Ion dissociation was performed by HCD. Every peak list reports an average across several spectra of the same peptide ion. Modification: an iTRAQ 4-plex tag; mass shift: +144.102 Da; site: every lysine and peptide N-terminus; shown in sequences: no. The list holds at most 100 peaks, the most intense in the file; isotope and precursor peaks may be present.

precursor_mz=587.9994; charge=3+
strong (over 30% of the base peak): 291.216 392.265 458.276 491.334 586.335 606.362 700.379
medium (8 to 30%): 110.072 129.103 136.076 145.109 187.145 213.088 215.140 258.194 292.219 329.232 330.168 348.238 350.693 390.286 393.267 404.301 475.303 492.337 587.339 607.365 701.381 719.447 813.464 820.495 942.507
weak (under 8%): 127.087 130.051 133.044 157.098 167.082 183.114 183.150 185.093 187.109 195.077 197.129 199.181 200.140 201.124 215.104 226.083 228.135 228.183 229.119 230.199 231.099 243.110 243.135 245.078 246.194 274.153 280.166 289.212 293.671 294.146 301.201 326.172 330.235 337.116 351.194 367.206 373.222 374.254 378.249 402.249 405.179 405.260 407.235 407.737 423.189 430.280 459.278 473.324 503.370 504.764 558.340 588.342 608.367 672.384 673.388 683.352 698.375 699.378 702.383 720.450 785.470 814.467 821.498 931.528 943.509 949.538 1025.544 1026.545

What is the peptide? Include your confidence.
LAEQNLETLDVTK - firm, 99%

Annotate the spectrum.
y1 +K	291.216
y2 +T	392.265
y3 +V	491.334
y4 +D	606.362
y5 +L	719.447
y6 +T	820.495
y7 +E	949.538
b1 +L	258.194
b2 +A	329.232
b3 +E	458.276
b4 +Q	586.335
b5 +N	700.379
b6 +L	813.464
b7 +E	942.507
y2-H2O	374.254
y3-H2O	473.324
y4-H2O	588.342
y7-H2O	931.528
b5-NH3	683.352
b8-H2O	1025.544
a1	230.199
a3	430.280
a4	558.340
a5	672.384
a6	785.470
internal VT-H2O	183.114
internal DV-CO	187.109
internal TL-CO	187.145
internal TL-H2O	197.129
internal NL-CO	200.140
internal VT	201.124
internal ET-H2O	213.088
internal DV	215.104
internal TL	215.140
internal NL	228.135
internal LD	229.119
internal ET	231.099
internal QN	243.110
internal LE	243.135
internal TLD	330.168
cleaved tag	145.109
y1 isotope	292.219
b2 isotope	330.235
y2 isotope	393.267
b3 isotope	459.278
y3 isotope	492.337
b4 isotope	587.339
y4 isotope	607.365
y4 2nd isotope	608.367
a5 isotope	673.388
b5 isotope	701.381
b5 2nd isotope	702.383
y5 isotope	720.450
b6 isotope	814.467
y6 isotope	821.498
b7 isotope	943.509
b8-H2O isotope	1026.545

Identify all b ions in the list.
b1, b2, b3, b4, b5, b6 and b7.